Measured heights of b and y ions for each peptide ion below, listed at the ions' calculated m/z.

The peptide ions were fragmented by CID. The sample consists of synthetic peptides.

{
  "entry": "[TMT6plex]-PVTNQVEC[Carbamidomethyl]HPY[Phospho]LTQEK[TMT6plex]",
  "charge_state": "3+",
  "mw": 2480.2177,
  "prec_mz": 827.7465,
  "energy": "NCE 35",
  "ions": [[253.163, 2, "y2^2"], [376.276, 34, "y1"], [426.291, 14, "b2"], [505.318, 17, "y2"], [527.339, 8, "b3"], [545.773, 7, "y6^2"], [594.299, 88, "y7^2"], [633.377, 35, "y3"], [641.382, 11, "b4"], [647.824, 49, "b9^2"], [662.829, 20, "y8^2"], [696.351, 2, "b10^2"], [734.425, 74, "y4"], [742.844, 11, "y9^2"], [769.441, 31, "b5"], [807.365, 40, "y10^2"], [817.865, 6, "b11^2"], [847.509, 20, "y5"], [856.899, 8, "y11^2"], [868.509, 24, "b6"], [874.407, 13, "b12^2"], [920.929, 4, "y12^2"], [924.931, 6, "b13^2"], [977.950, 7, "y13^2"], [988.961, 4, "b14^2"], [997.552, 61, "b7"], [1028.474, 10, "y14^2"], [1053.482, 24, "b15^2"], [1078.008, 11, "y15^2"], [1090.538, 17, "y6"], [1157.582, 38, "b8"], [1187.591, 100, "y7"], [1294.641, 42, "b9"]]
}

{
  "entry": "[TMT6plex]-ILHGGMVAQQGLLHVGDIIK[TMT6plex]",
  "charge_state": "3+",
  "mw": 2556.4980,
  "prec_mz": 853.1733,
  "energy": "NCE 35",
  "ions": [[343.254, 6, "b1"], [354.224, 4, "b5^2"], [376.276, 17, "y1"], [419.744, 4, "b6^2"], [456.338, 7, "b2"], [469.278, 3, "b7^2"], [489.360, 15, "y2"], [504.797, 2, "b8^2"], [505.813, 16, "y7^2"], [562.355, 1, "y8^2"], [568.826, 7, "b9^2"], [593.397, 5, "b3"], [602.444, 34, "y3"], [618.898, 1, "y9^2"], [632.855, 14, "b10^2"], [647.408, 4, "y10^2"], [650.419, 2, "b4"], [661.366, 47, "b11^2"], [707.440, 1, "b5"], [717.471, 30, "y4"], [774.492, 100, "y5"], [775.467, 24, "y12^2"], [810.985, 4, "y13^2"], [838.481, 6, "b6"], [842.980, 31, "b14^2"], [873.561, 34, "y6"], [892.514, 44, "b15^2"], [921.024, 10, "b16^2"], [926.040, 2, "y15^2"], [937.549, 8, "b7"], [954.551, 3, "y16^2"], [978.538, 36, "b17^2"], [983.061, 12, "y17^2"], [1008.586, 6, "b8"], [1010.620, 30, "y7"], [1035.080, 15, "b18^2"], [1051.591, 10, "y18^2"], [1091.622, 14, "b19^2"], [1108.133, 13, "y19^2"], [1123.704, 10, "y8"], [1136.645, 6, "b9"], [1236.788, 1, "y9"], [1264.703, 4, "b10"], [1293.809, 3, "y10"], [1321.725, 2, "b11"], [1434.809, 7, "b12"], [1547.893, 13, "b13"], [1549.926, 3, "y12"]]
}

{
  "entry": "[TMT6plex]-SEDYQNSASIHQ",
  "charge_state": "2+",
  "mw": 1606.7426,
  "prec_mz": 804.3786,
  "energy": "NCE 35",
  "ions": [[284.135, 17, "y2"], [317.202, 2, "b1"], [397.219, 4, "y3"], [446.245, 2, "b2"], [484.251, 8, "y4"], [555.289, 4, "y5"], [561.272, 36, "b3"], [642.321, 11, "y6"], [646.281, 2, "y11^2"], [724.335, 72, "b4"], [731.344, 100, "b11^2"], [756.363, 13, "y7"], [852.394, 13, "b5"], [966.437, 8, "b6"], [1047.485, 21, "y9"], [1053.469, 6, "b7"], [1124.506, 17, "b8"], [1162.512, 2, "y10"], [1211.538, 19, "b9"], [1324.622, 43, "b10"]]
}

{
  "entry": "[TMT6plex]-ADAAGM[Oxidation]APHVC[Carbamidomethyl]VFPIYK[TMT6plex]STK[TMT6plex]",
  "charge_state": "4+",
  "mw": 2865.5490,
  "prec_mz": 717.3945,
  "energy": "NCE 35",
  "ions": [[376.276, 4, "y1"], [416.234, 15, "b2"], [534.261, 19, "b9^2"], [542.842, 11, "y5^2"], [558.308, 4, "b4"], [564.355, 7, "y3"], [583.795, 7, "b10^2"], [615.330, 11, "b5"], [646.374, 11, "y12^3"], [647.910, 41, "y7^2"], [663.810, 15, "b11^2"], [678.725, 52, "y13^3"], [721.445, 22, "y8^2"], [762.365, 7, "b6"], [768.408, 7, "b17^3"], [770.979, 26, "y9^2"], [786.879, 11, "b13^2"], [797.418, 4, "b18^3"], [817.781, 22, "y18^3"], [833.402, 19, "b7"], [835.405, 4, "b14^2"], [850.994, 100, "y10^2"], [856.124, 7, "y19^3"], [891.947, 4, "b15^2"], [900.528, 59, "y11^2"], [969.058, 11, "y12^2"], [1017.584, 7, "y13^2"], [1084.677, 4, "y5"], [1294.813, 7, "y7"]]
}

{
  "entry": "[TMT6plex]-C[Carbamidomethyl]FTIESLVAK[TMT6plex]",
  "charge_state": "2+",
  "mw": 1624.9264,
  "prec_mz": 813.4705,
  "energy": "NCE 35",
  "ions": [[376.276, 30, "y1"], [390.201, 7, "b1"], [447.313, 19, "y2"], [494.816, 2, "y7^2"], [537.269, 5, "b2"], [545.339, 3, "y8^2"], [546.381, 9, "y3"], [618.874, 4, "y9^2"], [638.317, 14, "b3"], [659.465, 8, "y4"], [746.497, 100, "y5"], [751.401, 21, "b4"], [875.540, 12, "y6"], [880.444, 12, "b5"], [967.476, 11, "b6"], [988.624, 8, "y7"], [1080.560, 12, "b7"], [1089.672, 7, "y8"], [1179.628, 11, "b8"], [1236.740, 6, "y9"], [1250.665, 9, "b9"]]
}